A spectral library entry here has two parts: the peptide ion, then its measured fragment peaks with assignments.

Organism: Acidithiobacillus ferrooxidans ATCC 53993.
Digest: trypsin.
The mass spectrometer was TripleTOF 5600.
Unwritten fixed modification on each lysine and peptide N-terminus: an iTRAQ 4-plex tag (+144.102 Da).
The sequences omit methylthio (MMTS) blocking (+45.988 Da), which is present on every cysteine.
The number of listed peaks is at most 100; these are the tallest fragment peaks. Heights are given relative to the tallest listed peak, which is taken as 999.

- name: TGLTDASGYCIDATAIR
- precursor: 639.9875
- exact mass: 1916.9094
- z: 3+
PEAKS
(110.070, 359); (120.079, 287); (136.074, 384) "imm Y"; (145.111, 448); (159.089, 192);
(229.108, 195); (233.148, 181); (246.156, 200) "b1"; (259.163, 200); (262.115, 181);
(272.163, 192); (280.177, 234); (291.217, 999); (337.181, 207); (343.212, 205);
(344.198, 273); (358.187, 220); (378.254, 381); (383.171, 176); (388.268, 178) "a3";
(400.228, 200); (404.287, 293); (416.263, 248) "b3"; (417.248, 234); (437.192, 183);
(443.266, 214) "y4-NH3"; (445.194, 186); (461.241, 195); (468.250, 174); (471.276, 293);
(475.242, 181); (478.240, 235); (488.256, 176); (491.312, 215); (499.286, 250);
(503.269, 211); (527.274, 220); (531.328, 309) "y5"; (532.314, 362); (535.299, 269);
(546.287, 216); (561.289, 337); (573.308, 220); (574.345, 264); (583.309, 254);
(588.308, 337); (591.311, 211); (598.277, 234); (606.300, 340); (614.334, 315) "b5-H2O";
(622.353, 236); (630.319, 270); (632.330, 214) "b5"; (633.351, 215); (636.331, 258);
(644.388, 239); (646.348, 465) "y6"; (657.388, 294); (671.381, 329); (681.369, 215);
(693.340, 273); (696.387, 214); (701.378, 169); (703.394, 276); (717.372, 285);
(719.356, 161); (724.339, 175); (730.376, 186); (733.338, 246); (737.377, 184);
(744.385, 175); (750.347, 151); (754.367, 176); (757.368, 235); (759.411, 225);
(761.421, 156); (765.392, 188); (772.387, 241) "b7-H2O"; (784.438, 156); (790.392, 225) "b7";
(791.424, 160); (803.389, 150); (816.424, 195); (822.425, 181); (825.462, 188);
(829.406, 265) "b8-H2O"; (847.436, 327) "b8"; (856.463, 156); (860.427, 161); (887.455, 162);
(908.420, 315) "y8"; (910.499, 201); (921.498, 156); (1014.575, 183); (1036.526, 172);
(1082.538, 240); (1159.494, 175) "b10"; (1187.563, 213); (1319.714, 208); (1409.758, 428)
END
Confidence: very high, 99%

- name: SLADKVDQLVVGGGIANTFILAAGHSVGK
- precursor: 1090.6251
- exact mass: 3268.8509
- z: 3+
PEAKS
(145.110, 78) "tag ion"; (228.151, 169); (253.099, 94); (274.153, 84); (285.171, 80);
(291.213, 185) "y1"; (325.199, 97); (335.150, 110); (344.228, 97); (346.184, 111);
(348.235, 364) "y2"; (353.179, 154); (363.177, 94); (388.233, 120); (447.297, 158) "y3";
(478.203, 97); (485.267, 134); (487.286, 110); (492.282, 107) "y9 2+"; (497.261, 97);
(509.296, 350) "b7 2+"; (529.279, 107); (531.280, 265) "b4"; (534.321, 396); (559.298, 107);
(585.311, 97); (629.339, 107); (653.349, 107); (659.374, 114); (665.387, 110);
(671.381, 434) "y5"; (673.354, 126); (674.339, 71); (682.387, 116); (701.373, 144);
(705.368, 105); (719.374, 110); (728.416, 655) "y6"; (731.413, 131); (756.393, 124);
(775.458, 120); (786.449, 107) "b5-NH3"; (790.433, 132); (799.446, 408) "y7"; (802.462, 97);
(803.479, 213) "b5"; (814.434, 225); (829.471, 108); (856.430, 97); (870.485, 607) "y8";
(889.469, 133); (897.471, 111); (902.534, 334) "b6"; (906.526, 84) "b16 2+"; (927.502, 80);
(943.459, 80); (944.488, 92); (962.497, 100); (978.427, 124); (983.560, 590) "y9";
(992.476, 87); (999.584, 129) "b7-H2O"; (1001.517, 93); (1005.050, 103) "b18-H2O 2+"; (1011.537, 80);
(1016.596, 87); (1017.578, 679) "b7"; (1039.554, 84); (1043.525, 75); (1082.500, 84);
(1096.645, 265) "y10"; (1112.604, 124); (1117.639, 109) "a8"; (1143.609, 147); (1145.633, 681);
(1145.641, 472) "b8"; (1161.596, 74); (1212.689, 98); (1214.700, 127); (1229.707, 94);
(1231.712, 116); (1239.701, 115); (1243.703, 198) "y11"; (1258.715, 914) "b9"; (1258.735, 419);
(1280.597, 77); (1340.733, 80) "b10-NH3"; (1344.790, 137) "y12"; (1357.795, 999) "b10"; (1441.809, 120) "y13-NH3";
(1456.861, 199) "b11"; (1458.822, 147) "y13"; (1511.787, 70); (1513.849, 118) "b12"; (1529.844, 213) "y14";
(1627.974, 93); (1698.896, 101); (1725.857, 84); (2094.142, 174); (2146.165, 93)
END
Confidence: very high, 99%

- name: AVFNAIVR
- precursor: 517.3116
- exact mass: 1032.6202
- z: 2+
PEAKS
(101.081, 35); (110.073, 132); (120.082, 69) "imm F"; (145.112, 123); (158.094, 64) "y1-NH3";
(174.139, 58); (175.118, 150) "y1"; (188.152, 79) "a1"; (202.129, 64); (216.148, 126) "b1";
(246.162, 58); (255.147, 40); (257.159, 61) "y2-NH3"; (262.123, 75); (271.181, 34);
(272.163, 37); (273.210, 74); (274.183, 53) "y2"; (285.160, 58); (287.218, 52) "a2";
(291.219, 190); (292.183, 43); (299.175, 63); (301.198, 117); (313.251, 39);
(315.217, 104) "b2"; (317.216, 35); (318.200, 58); (333.156, 91) "internal FNA"; (342.202, 45);
(345.229, 78); (361.196, 56); (362.256, 168); (375.205, 38); (388.244, 42);
(401.240, 94) "y7-NH3 2+"; (404.224, 65); (416.264, 103); (429.254, 198); (430.252, 53);
(432.221, 85) "internal VFNA"; (434.262, 146); (441.258, 38); (446.253, 64); (458.302, 81) "y4";
(460.248, 34); (462.285, 48) "b3"; (463.302, 136); (473.288, 155); (486.261, 35);
(488.281, 39); (500.276, 47); (503.257, 85); (529.315, 37); (532.295, 56);
(545.300, 111); (548.323, 94); (560.352, 79); (561.326, 18); (562.292, 147);
(572.347, 101) "y5"; (576.325, 307) "b4"; (602.315, 36); (605.381, 102); (616.350, 32);
(619.336, 45); (630.353, 50); (647.361, 173) "b5"; (660.344, 83); (673.361, 97);
(675.393, 102); (677.306, 78); (702.408, 23); (715.434, 26); (716.408, 41);
(719.419, 203) "y6"; (727.321, 30); (728.380, 17); (733.436, 123); (743.440, 64);
(744.409, 115); (746.428, 87); (759.423, 20); (760.449, 47) "b6"; (790.369, 39);
(818.485, 238) "y7"; (832.502, 86); (845.457, 27); (854.483, 21); (859.503, 23) "b7";
(866.438, 22); (872.492, 37); (873.449, 188); (889.517, 999); (891.485, 25);
(982.515, 41); (1010.510, 108); (1015.560, 44); (1033.624, 587) "parent"; (1180.593, 90)
END
Confidence: very high, 99%

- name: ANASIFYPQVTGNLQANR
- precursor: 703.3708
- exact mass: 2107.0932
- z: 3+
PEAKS
(110.073, 164); (120.082, 218) "imm F"; (136.077, 359) "imm Y"; (145.110, 320) "tag ion"; (175.119, 273) "y1";
(188.150, 175) "a1"; (216.146, 293) "b1"; (226.121, 453); (228.150, 151); (245.172, 106);
(272.173, 152); (273.113, 102); (273.172, 241); (274.132, 106); (288.201, 267);
(289.176, 140); (291.223, 105); (292.181, 94); (301.200, 164); (328.163, 116);
(329.229, 126); (330.186, 147) "b2"; (358.254, 273); (360.198, 178) "y3"; (366.169, 122);
(373.229, 190) "a3"; (376.198, 130); (386.240, 420); (399.167, 127); (401.230, 578) "b3";
(404.259, 122); (458.249, 190); (460.266, 158) "a4"; (470.248, 999) "b4-H2O"; (483.230, 169);
(488.257, 990) "b4"; (517.285, 104); (526.311, 137); (531.295, 132); (532.280, 98);
(533.256, 131); (544.311, 122); (555.334, 199); (562.313, 119); (572.323, 114);
(573.326, 219); (575.320, 105); (577.319, 100); (583.326, 637) "b5-H2O"; (585.320, 91);
(588.314, 130); (599.343, 95); (601.342, 730) "b5"; (616.333, 144); (626.336, 128);
(653.386, 106); (657.328, 114); (665.333, 98); (670.330, 108); (685.351, 112);
(699.370, 103); (709.400, 123); (715.394, 126) "y6"; (717.369, 106); (720.408, 132);
(748.417, 792) "b6"; (772.405, 526) "y7"; (776.391, 90); (783.393, 125); (790.427, 122);
(794.377, 90); (817.404, 98); (829.394, 160); (856.443, 103) "y8-NH3"; (873.450, 759) "y8";
(880.473, 168); (883.476, 119) "a7"; (889.482, 160); (893.448, 124) "b7-H2O"; (903.477, 128);
(907.489, 121); (911.467, 127) "b7"; (916.443, 87); (920.487, 96); (972.519, 592) "y9";
(979.550, 90); (1002.475, 114); (1055.572, 114); (1059.534, 172); (1060.586, 87);
(1076.602, 185); (1077.615, 383); (1083.541, 213) "y10-NH3"; (1100.583, 207) "y10"; (1162.573, 120);
(1179.648, 138); (1190.655, 242); (1197.625, 481) "y11"; (1261.690, 523); (1405.790, 552)
END
Confidence: very high, 98%

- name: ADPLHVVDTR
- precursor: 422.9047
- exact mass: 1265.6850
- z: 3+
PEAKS
(110.070, 912) "imm H"; (120.080, 122); (129.096, 132); (145.113, 410); (158.089, 97);
(175.119, 192) "y1"; (195.088, 97); (202.129, 168); (209.141, 160); (216.156, 185);
(232.142, 107); (244.164, 108); (246.166, 97); (258.170, 108); (259.144, 222) "y2-NH3";
(259.186, 142); (266.124, 177); (273.194, 189); (276.167, 999) "y2"; (291.215, 357);
(301.199, 294); (329.227, 99); (331.178, 643) "b2"; (345.210, 100); (348.224, 160);
(369.721, 140); (370.226, 182); (372.234, 90); (386.267, 146); (388.254, 101);
(396.228, 162); (400.233, 124) "a3"; (404.257, 90); (405.191, 97); (414.245, 167);
(415.269, 178); (428.224, 323) "b3"; (432.251, 232); (451.257, 90); (485.293, 206);
(487.307, 109); (490.261, 230) "y4"; (503.303, 99); (504.306, 165); (507.316, 74);
(513.317, 239) "a4"; (517.294, 101); (529.316, 203); (541.307, 394) "b4"; (575.338, 65);
(577.360, 196); (578.356, 36); (582.333, 83); (587.321, 115); (589.321, 269) "y5";
(594.342, 181); (598.336, 81); (606.361, 90); (634.365, 92); (644.357, 95);
(650.313, 67); (700.445, 169); (709.403, 68); (714.401, 36); (714.427, 98);
(715.406, 180); (721.427, 47); (725.392, 90); (726.384, 90) "y6"; (738.445, 113);
(739.437, 27); (745.404, 45); (773.428, 45); (775.475, 83); (776.437, 30);
(788.434, 36); (788.463, 154); (802.384, 36); (843.487, 144); (853.466, 186);
(857.487, 36); (859.498, 394); (921.462, 18); (936.504, 27); (950.562, 18);
(966.564, 130); (977.594, 27); (978.550, 109); (1007.590, 20); (1122.661, 170)
END
Confidence: very high, 99%

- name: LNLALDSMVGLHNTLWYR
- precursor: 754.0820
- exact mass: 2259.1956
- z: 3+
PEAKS
(110.069, 363) "imm H"; (120.078, 271); (145.106, 266) "tag ion"; (228.143, 266); (258.169, 366);
(270.135, 319); (290.142, 270); (291.216, 932); (345.207, 377); (360.240, 253);
(372.236, 430) "b2"; (375.191, 260); (388.256, 333); (390.188, 236); (414.195, 286);
(420.228, 253); (447.277, 390); (449.272, 495); (457.292, 575); (460.255, 261);
(471.211, 244); (476.301, 269); (485.313, 758) "b3"; (490.197, 238); (506.238, 269);
(524.260, 254) "y3"; (532.276, 357); (549.240, 307); (552.274, 314); (556.353, 999) "b4";
(562.323, 424); (583.309, 289); (585.312, 572); (587.297, 348); (606.264, 525);
(607.294, 234); (610.260, 254); (612.280, 316); (623.276, 250); (629.371, 249);
(632.315, 615); (644.312, 306); (650.281, 275); (655.424, 271); (656.359, 310);
(660.368, 302); (665.348, 265); (669.435, 259) "b5"; (674.308, 411); (680.341, 241);
(683.335, 238); (686.367, 369) "y11-H2O 2+"; (691.354, 254); (699.368, 342); (703.367, 315);
(712.357, 246); (730.391, 233); (736.422, 223); (738.406, 392) "y5"; (739.363, 275);
(745.349, 227); (746.362, 439); (748.369, 451); (761.459, 407); (763.390, 289);
(769.393, 247); (771.392, 239); (782.442, 228); (784.454, 431) "b6"; (786.401, 239);
(788.333, 238); (803.474, 280); (819.396, 310); (835.415, 289) "y6-NH3"; (837.406, 270);
(852.441, 843) "y6"; (857.446, 331); (861.467, 233); (867.422, 293); (871.500, 389) "b7";
(883.465, 310); (947.518, 333); (950.437, 257); (974.480, 593); (976.482, 587);
(984.529, 213) "b8-H2O"; (989.486, 401) "y7"; (996.534, 208); (1001.539, 269); (1004.537, 315);
(1033.601, 238); (1058.609, 259); (1087.580, 248); (1105.579, 228); (1146.571, 228);
(1159.587, 552) "y9"; (1257.608, 326); (1275.584, 259); (1376.670, 303); (1439.727, 354)
END
Confidence: high, 90%